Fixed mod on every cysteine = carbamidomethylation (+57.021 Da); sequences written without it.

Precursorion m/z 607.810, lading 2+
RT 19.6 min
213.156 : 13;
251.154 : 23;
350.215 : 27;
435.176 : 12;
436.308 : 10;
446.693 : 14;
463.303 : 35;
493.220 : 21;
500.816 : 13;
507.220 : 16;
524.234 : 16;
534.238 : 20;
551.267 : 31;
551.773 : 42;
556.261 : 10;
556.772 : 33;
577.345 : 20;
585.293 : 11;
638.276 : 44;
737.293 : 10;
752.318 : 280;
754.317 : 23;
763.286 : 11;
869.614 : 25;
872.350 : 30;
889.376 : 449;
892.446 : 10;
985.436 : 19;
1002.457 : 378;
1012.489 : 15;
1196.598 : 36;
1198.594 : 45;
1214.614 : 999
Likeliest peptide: IVLHNNSMMR (confidence 99%)
Theoretical neutral mass: 1213.6060 Da | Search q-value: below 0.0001 | Protein's organism: Flavobacterium johnsoniae | Residues the ladder does not order: S7-R10
Labelled peaks:
  463.303 b4
  493.220 y8-NH3 2+
  524.234 y4
  551.267 y9 2+
  551.773 y9 2+ 13C
  577.345 b5
  638.276 y5
  752.318 y6
  872.350 y7-NH3
  889.376 y7
  985.436 y8-NH3
  1002.457 y8
  1214.614 prec

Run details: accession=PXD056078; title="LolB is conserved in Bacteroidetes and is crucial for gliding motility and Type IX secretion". Derived from Flavobacterium johnsoniae. The proteins had been digested by trypsin. Acquisition instrument: timsTOF Pro.